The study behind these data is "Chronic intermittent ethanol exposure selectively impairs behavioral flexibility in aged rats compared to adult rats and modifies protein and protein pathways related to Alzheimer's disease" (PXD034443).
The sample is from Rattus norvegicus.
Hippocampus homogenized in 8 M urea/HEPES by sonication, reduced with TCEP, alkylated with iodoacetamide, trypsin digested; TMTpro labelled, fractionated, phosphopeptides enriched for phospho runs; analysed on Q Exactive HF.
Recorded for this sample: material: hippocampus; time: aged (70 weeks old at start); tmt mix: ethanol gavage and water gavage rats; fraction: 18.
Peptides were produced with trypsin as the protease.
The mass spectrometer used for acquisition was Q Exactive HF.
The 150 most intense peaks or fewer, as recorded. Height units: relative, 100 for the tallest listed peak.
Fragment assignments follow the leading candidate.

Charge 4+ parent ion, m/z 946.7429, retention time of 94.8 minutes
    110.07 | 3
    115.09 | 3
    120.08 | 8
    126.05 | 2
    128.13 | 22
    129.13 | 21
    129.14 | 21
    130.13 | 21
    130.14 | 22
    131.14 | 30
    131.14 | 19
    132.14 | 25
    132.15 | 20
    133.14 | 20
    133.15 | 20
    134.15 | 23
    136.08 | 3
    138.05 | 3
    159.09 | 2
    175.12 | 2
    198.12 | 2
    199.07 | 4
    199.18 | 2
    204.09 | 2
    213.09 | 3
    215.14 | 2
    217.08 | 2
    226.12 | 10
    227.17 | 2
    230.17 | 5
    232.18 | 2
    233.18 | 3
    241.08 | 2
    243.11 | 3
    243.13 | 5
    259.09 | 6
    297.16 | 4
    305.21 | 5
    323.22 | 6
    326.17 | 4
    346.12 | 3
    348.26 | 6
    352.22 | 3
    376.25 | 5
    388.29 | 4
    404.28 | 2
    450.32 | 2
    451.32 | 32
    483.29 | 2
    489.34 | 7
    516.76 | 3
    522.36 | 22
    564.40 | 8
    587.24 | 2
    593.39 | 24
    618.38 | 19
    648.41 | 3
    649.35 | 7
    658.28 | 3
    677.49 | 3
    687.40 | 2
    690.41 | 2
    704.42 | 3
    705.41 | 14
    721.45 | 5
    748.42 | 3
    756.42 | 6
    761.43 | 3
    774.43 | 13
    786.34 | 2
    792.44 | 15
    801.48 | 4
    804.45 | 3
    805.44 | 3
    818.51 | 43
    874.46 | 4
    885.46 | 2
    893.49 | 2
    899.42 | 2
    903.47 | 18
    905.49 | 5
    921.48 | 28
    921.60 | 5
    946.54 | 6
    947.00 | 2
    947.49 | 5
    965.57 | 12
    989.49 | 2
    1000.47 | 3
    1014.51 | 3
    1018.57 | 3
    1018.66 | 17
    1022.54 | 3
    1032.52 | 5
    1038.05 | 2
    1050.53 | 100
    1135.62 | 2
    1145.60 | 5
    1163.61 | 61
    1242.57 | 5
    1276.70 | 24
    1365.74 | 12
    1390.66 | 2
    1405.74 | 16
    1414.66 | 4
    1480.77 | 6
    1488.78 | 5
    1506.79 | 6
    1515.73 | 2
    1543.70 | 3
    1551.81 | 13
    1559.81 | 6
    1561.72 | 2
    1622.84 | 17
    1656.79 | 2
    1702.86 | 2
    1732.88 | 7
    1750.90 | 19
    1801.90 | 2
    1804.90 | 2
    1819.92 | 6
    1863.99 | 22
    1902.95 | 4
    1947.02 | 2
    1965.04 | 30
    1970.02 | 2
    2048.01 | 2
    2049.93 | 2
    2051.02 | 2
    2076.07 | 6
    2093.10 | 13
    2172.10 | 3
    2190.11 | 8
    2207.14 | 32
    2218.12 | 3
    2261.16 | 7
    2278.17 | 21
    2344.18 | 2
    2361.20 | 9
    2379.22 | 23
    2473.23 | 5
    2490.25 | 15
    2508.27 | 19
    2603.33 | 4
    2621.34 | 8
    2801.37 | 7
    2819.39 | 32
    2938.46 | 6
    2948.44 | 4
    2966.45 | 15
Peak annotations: 451.32 is y1 | 522.36 is y2 | 593.39 is y3 | 721.45 is y4 | 818.51 is y5 | 965.57 is y6 | 483.29 is y6++ | 1365.74 is y9 | 1480.77 is y10 | 1551.81 is y11 | 1622.84 is y12 | 1750.90 is y13 | 1863.99 is y14 | 1965.04 is y15 | 2093.10 is y16 | 2207.14 is y17 | 2278.17 is y18 | 2379.22 is y19 | 2508.27 is y20 | 2621.34 is y21 | 874.46 is y21+++ | 376.25 is b1 | 489.34 is b2 | 618.38 is b3 | 705.41 is b4 | 792.44 is b5 | 921.48 is b6 | 1050.53 is b7 | 1163.61 is b8 | 1276.70 is b9 | 1405.74 is b10 | 1506.79 is b11 | 1819.92 is b14 | 2819.39 is b23 | 2966.45 is b24 | 704.42 is y4-NH3 | 801.48 is y5-NH3 | 1947.02 is y15-H2O | 2076.07 is y16-NH3 | 1038.05 is y16-H2O++ | 2190.11 is y17-NH3 | 2261.16 is y18-NH3 | 2361.20 is y19-H2O | 2490.25 is y20-H2O | 2603.33 is y21-H2O | 687.40 is b4-H2O | 774.43 is b5-H2O | 903.47 is b6-H2O | 1032.52 is b7-H2O | 1145.60 is b8-H2O | 1488.78 is b11-H2O | 1559.81 is b12-H2O | 1801.90 is b14-H2O | 1902.95 is b15-H2O | 2801.37 is b23-H2O | 2948.44 is b24-H2O | 348.26 is a1 | 893.49 is a6 | 1022.54 is a7 | 1135.62 is a8 | 2938.46 is a24 | 198.12 is internal PQ-CO | 199.07 is internal ES-H2O | 199.18 is internal LL-CO | 215.14 is internal TL | 217.08 is internal ES | 226.12 is internal PQ | 227.17 is internal LL | 241.08 is internal EE-H2O | 243.11 is internal NQ | 243.13 is internal LE | 259.09 is internal EE | 297.16 is internal PQA | 346.12 is internal SEE | 120.08 is immonium F | 305.21 is intact tag | 128.13 is reporter ion | 129.13 is reporter ion | 129.14 is reporter ion | 130.13 is reporter ion | 130.14 is reporter ion | 131.14 is reporter ion | 131.14 is reporter ion | 132.14 is reporter ion | 132.15 is reporter ion | 133.14 is reporter ion | 133.15 is reporter ion | 134.15 is reporter ion
Suggested sequence: (+304.21)-ALESSEELLETANQTLQAADREDFPQAAK(+304.21) (prob. 99%)
Mods: a TMTpro tag on the N-terminus and a TMTpro tag on K29
Molecular formula: C150[13C]14H265N39[15N]4O58
Precursor mass error: -0.9 ppm
Backbone bonds with an ion: 26 of 28
Measured neutral mass: 3782.942 Da
Residues whose order the peaks leave open: R21-D23